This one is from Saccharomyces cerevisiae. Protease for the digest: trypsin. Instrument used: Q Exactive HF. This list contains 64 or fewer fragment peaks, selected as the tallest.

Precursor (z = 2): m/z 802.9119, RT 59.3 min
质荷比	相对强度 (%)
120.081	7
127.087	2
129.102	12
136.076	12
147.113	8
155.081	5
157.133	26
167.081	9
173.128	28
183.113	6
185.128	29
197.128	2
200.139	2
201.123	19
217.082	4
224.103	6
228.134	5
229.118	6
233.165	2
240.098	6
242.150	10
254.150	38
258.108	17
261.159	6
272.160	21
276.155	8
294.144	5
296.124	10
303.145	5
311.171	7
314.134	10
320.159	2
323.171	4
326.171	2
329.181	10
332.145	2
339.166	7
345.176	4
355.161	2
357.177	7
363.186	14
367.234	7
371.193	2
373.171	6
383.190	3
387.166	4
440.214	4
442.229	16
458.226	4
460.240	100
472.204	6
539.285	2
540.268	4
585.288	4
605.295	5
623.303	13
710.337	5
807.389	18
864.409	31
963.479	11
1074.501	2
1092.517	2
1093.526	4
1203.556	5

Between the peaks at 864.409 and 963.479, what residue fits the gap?
A gap of 99.070 fits valine (V), residue mass 99.068.

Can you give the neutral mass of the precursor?
Neutral mass: 1603.809 Da; formula: (m/z − 1.00728) × 2.

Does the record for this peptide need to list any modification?
None to report.

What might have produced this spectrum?
ALSIQEVGPSYPSEK
Confidence: high

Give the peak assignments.
m/z 460.240: y4
m/z 254.150: b3-H2O
m/z 864.409: y8
m/z 185.128: b2
m/z 173.128: internal LS-CO
m/z 157.133: a2
m/z 272.160: b3
m/z 201.123: internal LS
m/z 807.389: y7
m/z 258.108: internal QE
m/z 442.229: y4-H2O
m/z 363.186: y3
m/z 623.303: y5
m/z 136.076: Y immonium
m/z 129.102: y1-H2O
m/z 963.479: y9
m/z 242.150: internal IQ
m/z 296.124: internal PSE-H2O
m/z 329.181: internal SIQ
m/z 314.134: internal PSE
m/z 276.155: y2
m/z 147.113: y1
m/z 367.234: b4-H2O
m/z 357.177: internal QEV
m/z 311.171: internal SIQ-H2O
m/z 339.166: internal QEV-H2O
m/z 240.098: internal QE-H2O
m/z 183.113: internal LS-H2O
m/z 229.118: internal EV
m/z 710.337: y6
m/z 1203.556: y11-NH3
m/z 155.081: internal GP
m/z 605.295: y5-H2O
m/z 458.226: internal SIQE
m/z 345.176: y3-H2O
m/z 217.082: internal SE
m/z 383.190: internal EVGP
m/z 1092.517: y10
m/z 127.087: internal GP-CO
m/z 1074.501: y10-H2O
m/z 371.193: internal IQE